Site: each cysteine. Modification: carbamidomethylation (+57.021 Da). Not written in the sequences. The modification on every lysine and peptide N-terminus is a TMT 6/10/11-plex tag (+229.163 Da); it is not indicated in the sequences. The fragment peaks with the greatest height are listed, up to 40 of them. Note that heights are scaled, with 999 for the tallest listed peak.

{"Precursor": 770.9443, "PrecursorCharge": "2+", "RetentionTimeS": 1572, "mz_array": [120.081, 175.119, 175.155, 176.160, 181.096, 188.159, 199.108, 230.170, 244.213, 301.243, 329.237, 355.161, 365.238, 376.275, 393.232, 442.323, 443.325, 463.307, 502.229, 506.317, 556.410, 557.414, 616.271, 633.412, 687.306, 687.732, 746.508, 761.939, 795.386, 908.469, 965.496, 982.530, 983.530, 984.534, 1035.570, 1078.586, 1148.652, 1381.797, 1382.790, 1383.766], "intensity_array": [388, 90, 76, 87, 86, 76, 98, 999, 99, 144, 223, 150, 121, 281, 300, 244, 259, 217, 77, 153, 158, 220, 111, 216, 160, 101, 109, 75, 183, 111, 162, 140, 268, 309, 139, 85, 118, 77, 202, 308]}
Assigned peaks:
376.275 → y1 +K
463.307 → y2 +S
633.412 → y4 +GI
1035.570 → y7 +CEL
1148.652 → y8 +I
393.232 → b1 +Y
506.317 → b2 +I
795.386 → b4 +CE
908.469 → b5 +L
965.496 → b6 +G
1078.586 → b7 +I
365.238 → a1
761.939 → precursor-18^2
230.170 → intact tag
Peptide call: YICELGISK [0.99]
Modifications: only the fixed ones | Molecular formula: C64[13C]8H119N13[15N]2O19S | Precursor mass error: +0.3 ppm | Share of listed intensity explained: 43% | Bond coverage: 7 of 8 | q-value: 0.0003 | Observed mass: 1539.874 Da | Stretches of unproven order: C3-E4

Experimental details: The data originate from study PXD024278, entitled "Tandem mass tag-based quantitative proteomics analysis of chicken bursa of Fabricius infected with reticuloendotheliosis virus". This one is from Gallus gallus. The sample: strain: specific-pathogen-free chicken; material: bursa of Fabricius; fraction: 8. The protease used was trypsin. Recorded with HCD fragmentation (instrument: Q Exactive Plus).